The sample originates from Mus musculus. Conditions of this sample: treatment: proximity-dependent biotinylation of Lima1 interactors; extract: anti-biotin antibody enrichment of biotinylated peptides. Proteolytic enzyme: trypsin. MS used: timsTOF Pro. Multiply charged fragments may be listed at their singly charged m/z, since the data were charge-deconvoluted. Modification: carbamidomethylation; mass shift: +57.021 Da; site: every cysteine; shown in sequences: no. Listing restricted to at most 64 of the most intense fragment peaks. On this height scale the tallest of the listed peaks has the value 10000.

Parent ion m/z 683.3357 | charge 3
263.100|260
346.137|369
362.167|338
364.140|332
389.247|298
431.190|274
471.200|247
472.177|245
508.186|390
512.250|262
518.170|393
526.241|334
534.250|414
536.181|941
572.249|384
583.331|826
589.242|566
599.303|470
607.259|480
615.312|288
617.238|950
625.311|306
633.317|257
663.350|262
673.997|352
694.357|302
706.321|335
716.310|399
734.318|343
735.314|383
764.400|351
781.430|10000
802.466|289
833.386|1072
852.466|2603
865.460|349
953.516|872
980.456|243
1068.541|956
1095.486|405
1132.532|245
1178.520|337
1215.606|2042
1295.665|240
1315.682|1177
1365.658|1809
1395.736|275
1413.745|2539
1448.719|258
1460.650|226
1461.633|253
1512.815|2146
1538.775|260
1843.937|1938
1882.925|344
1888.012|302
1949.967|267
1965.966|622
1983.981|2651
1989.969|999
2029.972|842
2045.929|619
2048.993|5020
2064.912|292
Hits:
* GM(ox)N(-nh3)FSVVVFDTAPTGHTLR: toss-up
Assigned peaks: y3 (389.247), y5 (583.331), y7 (781.430), y8 (852.466), y9 (953.516), y10 (1068.541), y11 (1215.606), y13 (1413.745), y14 (1512.815), y17 (1843.937), y17^3+ (615.312), b5 (536.181), b7 (734.318), b8 (833.386), b9 (980.456), b10 (1095.486), y7-NH3 (764.400), y11-H2O^2+ (599.303), y13-H2O (1395.736), b5-H2O (518.170), b6-H2O (617.238), b7-H2O (716.310), b11-CH4SO (1132.532), b11-H2O (1178.520), a5 (508.186), a7 (706.321), internal-N(-nh3)FSV (431.190)